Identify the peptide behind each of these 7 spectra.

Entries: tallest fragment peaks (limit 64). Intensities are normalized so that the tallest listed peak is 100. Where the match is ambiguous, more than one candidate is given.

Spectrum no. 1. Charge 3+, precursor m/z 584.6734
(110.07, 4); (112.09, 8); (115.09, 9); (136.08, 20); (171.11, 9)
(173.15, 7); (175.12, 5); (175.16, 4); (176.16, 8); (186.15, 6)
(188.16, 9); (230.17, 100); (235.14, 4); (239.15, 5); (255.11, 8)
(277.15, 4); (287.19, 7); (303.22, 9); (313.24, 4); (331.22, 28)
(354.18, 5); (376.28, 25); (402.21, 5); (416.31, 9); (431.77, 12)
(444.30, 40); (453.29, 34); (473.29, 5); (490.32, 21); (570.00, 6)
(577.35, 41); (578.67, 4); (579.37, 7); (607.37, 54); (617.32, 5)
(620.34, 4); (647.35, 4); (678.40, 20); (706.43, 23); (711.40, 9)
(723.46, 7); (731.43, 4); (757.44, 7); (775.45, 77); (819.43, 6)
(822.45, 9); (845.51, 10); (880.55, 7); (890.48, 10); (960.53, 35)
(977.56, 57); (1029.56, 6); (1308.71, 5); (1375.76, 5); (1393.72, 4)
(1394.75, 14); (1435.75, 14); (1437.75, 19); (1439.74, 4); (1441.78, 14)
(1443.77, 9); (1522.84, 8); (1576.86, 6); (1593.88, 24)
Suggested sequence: [TMT6plex]-TIYVRDPTSNK[TMT6plex] - 0.99
Fragment matches:
y1	376.28
y2	490.32
y3	577.35
y4	678.40
y5	775.45
y6	890.48
y9	1308.71
y10++	711.40
b1	331.22
b2	444.30
b3	607.37
b4	706.43
b5++	431.77
b6	977.56
y2-NH3	473.29
y5-H2O	757.44
y7-NH3	1029.56
b5-NH3	845.51
b6-NH3	960.53
a1	303.22
a2	416.31
a3	579.37
prec-H2O+++	578.67
IY internal	277.15
immonium R-NH3	112.09
immonium Y	136.08
intact tag	230.17

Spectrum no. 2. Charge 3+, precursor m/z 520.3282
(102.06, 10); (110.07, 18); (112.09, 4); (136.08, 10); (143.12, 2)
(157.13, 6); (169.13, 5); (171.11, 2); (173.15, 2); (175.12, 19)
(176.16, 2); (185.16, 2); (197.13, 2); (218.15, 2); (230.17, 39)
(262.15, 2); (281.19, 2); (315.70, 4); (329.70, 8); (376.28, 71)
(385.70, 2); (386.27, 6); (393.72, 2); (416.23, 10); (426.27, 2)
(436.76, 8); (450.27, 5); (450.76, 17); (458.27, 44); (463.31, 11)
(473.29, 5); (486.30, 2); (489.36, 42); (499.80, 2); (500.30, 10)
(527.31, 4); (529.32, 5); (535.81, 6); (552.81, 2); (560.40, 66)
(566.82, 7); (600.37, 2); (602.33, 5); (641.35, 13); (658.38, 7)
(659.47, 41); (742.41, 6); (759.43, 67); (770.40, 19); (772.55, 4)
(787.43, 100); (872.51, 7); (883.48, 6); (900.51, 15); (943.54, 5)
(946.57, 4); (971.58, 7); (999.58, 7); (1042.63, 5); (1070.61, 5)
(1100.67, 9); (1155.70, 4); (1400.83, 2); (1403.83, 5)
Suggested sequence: [TMT6plex]-RGTNEIVAIK[TMT6plex] - 0.99
Fragment matches:
y1	376.28
y2	489.36
y3	560.40
y4	659.47
y5	772.55
b1	386.27
b4	658.38
b4++	329.70
b5	787.43
b6	900.51
b6++	450.76
b7	999.58
b7++	500.30
b8	1070.61
b8++	535.81
y9-H2O	1155.70
b2-NH3	426.27
b3-NH3	527.31
b4-NH3	641.35
b5-NH3	770.40
b5-NH3++	385.70
b6-NH3	883.48
a5	759.43
a6	872.51
a7	971.58
a8	1042.63
VA-CO internal	143.12
VA internal	171.11
immonium E	102.06
immonium R-NH3	112.09
intact tag	230.17

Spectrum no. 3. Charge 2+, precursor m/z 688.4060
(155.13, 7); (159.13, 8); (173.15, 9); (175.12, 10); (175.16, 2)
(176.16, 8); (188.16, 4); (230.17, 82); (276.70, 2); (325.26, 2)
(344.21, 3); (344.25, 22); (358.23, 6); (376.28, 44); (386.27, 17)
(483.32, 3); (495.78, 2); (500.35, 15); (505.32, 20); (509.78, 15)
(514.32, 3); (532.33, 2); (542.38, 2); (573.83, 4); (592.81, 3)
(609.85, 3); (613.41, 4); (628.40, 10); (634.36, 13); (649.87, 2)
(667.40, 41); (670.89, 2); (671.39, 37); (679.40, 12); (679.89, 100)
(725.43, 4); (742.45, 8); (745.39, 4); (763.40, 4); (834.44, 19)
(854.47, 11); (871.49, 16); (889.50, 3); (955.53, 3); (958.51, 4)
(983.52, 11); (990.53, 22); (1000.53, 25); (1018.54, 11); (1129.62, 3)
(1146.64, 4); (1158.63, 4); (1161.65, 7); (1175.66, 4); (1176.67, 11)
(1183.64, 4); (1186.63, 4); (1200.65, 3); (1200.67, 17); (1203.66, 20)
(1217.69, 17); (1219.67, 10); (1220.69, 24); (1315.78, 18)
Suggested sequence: [TMT6plex]-RRAEEEK[TMT6plex] - 0.95
Fragment matches:
y1	376.28
y2	505.32
y3	634.36
y4	763.40
y5	834.44
y6	990.53
y6++	495.78
b1	386.27
b2	542.38
b3	613.41
b4	742.45
b5	871.49
b6	1000.53
y4-H2O	745.39
b4-NH3	725.43
b5-NH3	854.47
b6-NH3	983.52
prec-H2O++	679.40
prec-NH3++	679.89
intact tag	230.17

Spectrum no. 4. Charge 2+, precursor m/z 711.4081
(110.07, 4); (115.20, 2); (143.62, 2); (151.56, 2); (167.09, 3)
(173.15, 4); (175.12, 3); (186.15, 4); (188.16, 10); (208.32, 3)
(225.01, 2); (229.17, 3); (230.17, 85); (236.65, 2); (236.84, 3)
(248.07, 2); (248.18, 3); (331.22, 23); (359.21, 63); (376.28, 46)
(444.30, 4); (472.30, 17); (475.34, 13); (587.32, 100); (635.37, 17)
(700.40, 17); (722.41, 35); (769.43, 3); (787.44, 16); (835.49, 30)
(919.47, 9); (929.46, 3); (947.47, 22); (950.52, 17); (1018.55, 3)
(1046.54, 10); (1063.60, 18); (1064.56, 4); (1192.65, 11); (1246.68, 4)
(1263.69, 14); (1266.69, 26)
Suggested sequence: [TMT6plex]-EIDISC[Carbamidomethyl]VK[TMT6plex] - 0.99
Fragment matches:
y1	376.28
y2	475.34
y3	635.37
y4	722.41
y5	835.49
y6	950.52
y7	1063.60
b1	359.21
b2	472.30
b3	587.32
b4	700.40
b5	787.44
b6	947.47
b7	1046.54
b5-H2O	769.43
b6-H2O	929.46
a1	331.22
a2	444.30
a6	919.47
a7	1018.55
SC[Carbamidomethyl] internal	248.07
intact tag	230.17

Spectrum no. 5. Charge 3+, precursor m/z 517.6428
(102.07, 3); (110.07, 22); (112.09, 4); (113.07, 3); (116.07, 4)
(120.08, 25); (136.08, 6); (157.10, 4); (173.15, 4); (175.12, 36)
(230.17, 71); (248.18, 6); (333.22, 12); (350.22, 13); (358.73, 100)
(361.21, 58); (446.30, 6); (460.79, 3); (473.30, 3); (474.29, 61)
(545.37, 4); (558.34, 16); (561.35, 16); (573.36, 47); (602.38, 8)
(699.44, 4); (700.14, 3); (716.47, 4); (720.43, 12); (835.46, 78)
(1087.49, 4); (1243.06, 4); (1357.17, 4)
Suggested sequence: [TMT6plex]-MLVFDPSK[TMT6plex]R - 0.99
Fragment matches:
y1	175.12
y4	716.47
y4++	358.73
b1	361.21
b2	474.29
b3	573.36
b4	720.43
b5	835.46
y3-NH3	602.38
y4-NH3	699.44
y4-NH3++	350.22
a1	333.22
a2	446.30
a3	545.37
immonium R-NH3	112.09
immonium F	120.08
intact tag	230.17

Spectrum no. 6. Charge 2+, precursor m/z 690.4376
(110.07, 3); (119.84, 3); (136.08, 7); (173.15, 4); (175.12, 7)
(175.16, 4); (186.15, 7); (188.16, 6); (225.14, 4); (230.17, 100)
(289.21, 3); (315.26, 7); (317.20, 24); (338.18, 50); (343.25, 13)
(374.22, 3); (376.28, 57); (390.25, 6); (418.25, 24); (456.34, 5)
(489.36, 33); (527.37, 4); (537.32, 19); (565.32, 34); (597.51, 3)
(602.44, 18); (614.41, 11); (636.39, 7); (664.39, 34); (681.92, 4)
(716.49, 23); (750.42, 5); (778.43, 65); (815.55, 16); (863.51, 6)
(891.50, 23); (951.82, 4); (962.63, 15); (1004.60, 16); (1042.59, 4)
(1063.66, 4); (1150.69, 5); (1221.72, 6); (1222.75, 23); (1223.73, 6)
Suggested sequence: [TMT6plex]-STFVNILK[TMT6plex] - 0.99
Fragment matches:
y1	376.28
y2	489.36
y3	602.44
y4	716.49
y5	815.55
y6	962.63
y7	1063.66
b1	317.20
b2	418.25
b3	565.32
b4	664.39
b5	778.43
b6	891.50
b7	1004.60
a1	289.21
a2	390.25
a3	537.32
a4	636.39
a6	863.51
prec-NH3++	681.92
intact tag	230.17

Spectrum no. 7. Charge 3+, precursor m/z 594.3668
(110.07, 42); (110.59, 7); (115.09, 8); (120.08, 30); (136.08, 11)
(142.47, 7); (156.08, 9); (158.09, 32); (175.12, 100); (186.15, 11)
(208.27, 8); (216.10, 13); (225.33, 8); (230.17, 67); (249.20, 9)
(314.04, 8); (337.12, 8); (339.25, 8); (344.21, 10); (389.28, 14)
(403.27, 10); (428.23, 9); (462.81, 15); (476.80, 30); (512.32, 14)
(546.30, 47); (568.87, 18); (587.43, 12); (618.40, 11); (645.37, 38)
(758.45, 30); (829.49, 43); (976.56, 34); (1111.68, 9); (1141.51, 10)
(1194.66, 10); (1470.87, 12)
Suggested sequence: [TMT6plex]-K[TMT6plex]AFFALVTNGVR - 0.99
Fragment matches:
y1	175.12
y5	546.30
y6	645.37
y7	758.45
y8	829.49
y9	976.56
y11	1194.66
b1	587.43
b3++	403.27
b4++	476.80
b5++	512.32
b6++	568.87
b7++	618.40
y1-NH3	158.09
y4-NH3	428.23
TN internal	216.10
immonium F	120.08
intact tag	230.17

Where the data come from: The biological material was derived from Homo sapiens. Digestion: trypsin.